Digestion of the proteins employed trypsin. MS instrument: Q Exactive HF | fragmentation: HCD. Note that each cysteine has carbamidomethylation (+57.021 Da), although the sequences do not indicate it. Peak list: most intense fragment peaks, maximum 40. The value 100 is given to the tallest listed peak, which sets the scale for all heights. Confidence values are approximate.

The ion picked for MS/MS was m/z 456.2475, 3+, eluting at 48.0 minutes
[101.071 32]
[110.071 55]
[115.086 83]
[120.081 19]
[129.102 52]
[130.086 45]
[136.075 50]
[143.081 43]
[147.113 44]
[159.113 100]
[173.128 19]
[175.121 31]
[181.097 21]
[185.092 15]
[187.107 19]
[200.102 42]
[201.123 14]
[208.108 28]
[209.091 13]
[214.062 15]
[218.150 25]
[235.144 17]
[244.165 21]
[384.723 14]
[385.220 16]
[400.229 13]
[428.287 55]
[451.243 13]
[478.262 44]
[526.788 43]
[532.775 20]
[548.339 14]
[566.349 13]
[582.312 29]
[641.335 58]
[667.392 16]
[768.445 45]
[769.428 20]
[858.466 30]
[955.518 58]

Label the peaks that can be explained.
a2 159.113
y8 955.518
y1-H2O 129.102
y1-NH3 130.086
y1 147.113
y8 2+ 478.262
y9 2+ 526.788
immonium Q 101.071
y7 858.466
y2 244.165
b2 187.107

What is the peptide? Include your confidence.
SVQPPSEERIPK (confident)

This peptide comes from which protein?
Septin-9 isoform b (A0A480MI58), residues 497 to 508; it is shared, with other genes numbering 22.

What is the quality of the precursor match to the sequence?
From the calculated m/z, 456.2490, an error of -3.3 ppm follows.

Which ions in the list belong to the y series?
y1, y2, y7, y8 and y9.